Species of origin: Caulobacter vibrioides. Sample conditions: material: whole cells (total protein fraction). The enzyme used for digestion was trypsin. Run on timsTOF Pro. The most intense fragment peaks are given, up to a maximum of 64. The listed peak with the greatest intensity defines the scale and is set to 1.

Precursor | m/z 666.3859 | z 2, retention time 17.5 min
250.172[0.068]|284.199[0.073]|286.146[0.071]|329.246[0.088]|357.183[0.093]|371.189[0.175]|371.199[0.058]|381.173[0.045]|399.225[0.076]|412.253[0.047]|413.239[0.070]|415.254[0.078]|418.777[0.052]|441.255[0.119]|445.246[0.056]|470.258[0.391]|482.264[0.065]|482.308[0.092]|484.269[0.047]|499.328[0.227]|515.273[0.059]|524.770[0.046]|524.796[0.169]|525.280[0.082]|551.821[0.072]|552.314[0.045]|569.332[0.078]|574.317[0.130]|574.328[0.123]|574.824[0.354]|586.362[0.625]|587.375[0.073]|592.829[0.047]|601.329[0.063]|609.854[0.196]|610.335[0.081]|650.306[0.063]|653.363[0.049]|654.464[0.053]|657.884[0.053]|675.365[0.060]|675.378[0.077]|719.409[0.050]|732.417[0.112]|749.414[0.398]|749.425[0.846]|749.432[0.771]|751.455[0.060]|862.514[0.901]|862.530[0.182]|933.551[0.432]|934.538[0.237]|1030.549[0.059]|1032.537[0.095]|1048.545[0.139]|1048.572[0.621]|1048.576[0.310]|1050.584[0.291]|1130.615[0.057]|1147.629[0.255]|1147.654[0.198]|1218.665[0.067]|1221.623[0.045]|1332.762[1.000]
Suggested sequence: IAVDALYSPVKR (0.99)
Modifications: none | Formula: C61H102N16O17 | Mass error: -2.7 ppm | Share of listed intensity explained: 44% | Cleavages seen: 8 of 11 | Protein match: DNA-directed RNA polymerase subunit alpha (rpoA, Q9A8S9) | Position in protein: 170-181 | Species: Caulobacter vibrioides | Observed mass: 1330.757 Da | Cleavage: one end was not made by the enzyme
Peak annotations: y7 = 862.514, y6 = 749.432, y5 = 586.362, y8 = 933.551, b5 = 470.258, y9 = 1048.576, y4 = 499.328, y10 = 1147.654, y11²⁺ = 609.854, y9²⁺ = 524.796, y10²⁺ = 574.328, y6-NH3 = 732.417, y4-NH3 = 482.308, y5-NH3 = 569.332, b4 = 399.225, b3 = 284.199, y11 = 1218.665, y11-NH3²⁺ = 601.329, y9-H2O = 1030.549, y10-NH3 = 1130.615, p-NH3²⁺ = 657.884, SPVK internal = 412.253